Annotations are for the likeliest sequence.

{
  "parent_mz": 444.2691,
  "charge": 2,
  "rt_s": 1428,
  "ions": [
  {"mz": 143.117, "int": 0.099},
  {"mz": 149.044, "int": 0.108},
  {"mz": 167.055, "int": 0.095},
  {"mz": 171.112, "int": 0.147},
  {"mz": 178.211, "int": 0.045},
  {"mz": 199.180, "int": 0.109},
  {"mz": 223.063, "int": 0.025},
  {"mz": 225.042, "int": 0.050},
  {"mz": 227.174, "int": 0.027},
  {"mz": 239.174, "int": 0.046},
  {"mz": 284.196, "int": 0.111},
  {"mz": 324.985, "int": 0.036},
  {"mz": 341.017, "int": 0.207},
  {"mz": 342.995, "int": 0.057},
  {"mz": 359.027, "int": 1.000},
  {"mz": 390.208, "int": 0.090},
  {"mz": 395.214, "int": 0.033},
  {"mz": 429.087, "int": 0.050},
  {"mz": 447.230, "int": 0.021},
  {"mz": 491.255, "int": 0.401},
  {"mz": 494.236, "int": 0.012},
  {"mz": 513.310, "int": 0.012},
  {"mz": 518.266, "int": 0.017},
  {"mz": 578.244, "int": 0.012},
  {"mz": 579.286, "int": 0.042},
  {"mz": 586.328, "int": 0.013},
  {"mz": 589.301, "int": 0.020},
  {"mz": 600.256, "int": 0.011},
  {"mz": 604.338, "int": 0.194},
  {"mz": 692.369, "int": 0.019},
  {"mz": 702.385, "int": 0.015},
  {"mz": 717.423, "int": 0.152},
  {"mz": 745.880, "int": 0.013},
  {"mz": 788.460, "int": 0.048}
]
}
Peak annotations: 390.208 y4+; 491.255 y5+; 604.338 y6+; 717.423 y7+; 788.460 y8+; 171.112 b2+; 284.196 b3+; 586.328 y6-H2O+; 143.117 a2+
Candidate peptides:
1. VALITGASR | confident, 99%
Modifications: none
Elemental formula: C38H70N12O12
Error: +0.0 ppm
Bond coverage: 5 of 8
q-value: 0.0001
Protein match: Short-chain dehydrogenase/reductase SDR (MSMEI_0515, I7G1Z1)
Species: Mycolicibacterium smegmatis
Stretches of unproven order: G6-R9

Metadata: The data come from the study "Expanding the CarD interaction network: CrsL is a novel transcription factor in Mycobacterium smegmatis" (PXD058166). The sample under study is from Mycolicibacterium smegmatis. FLAG pull-downs were used to find interaction partners of the essential transcription factor CarD and of ApeB in Mycobacterium smegmatis. Eluates from CarD-FLAG, ApeB-FLAG and untagged wild-type strains were analysed at exponential and stationary growth phase, one run each. Conditions of this sample: material: cells; genotype: ApeB-FLAG; treatment: anhydrotetracycline induction; dose: 10 ng/mL anhydrotetracycline; time: stationary phase (24 h); medium: Middlebrook 7H9 with 0.2% glycerol and 0.05% Tween 80; extract: anti-FLAG immunoprecipitation eluate. Peptides were generated by digestion with trypsin. The spectra come from Orbitrap Fusion Lumos, and fragmentation was by HCD.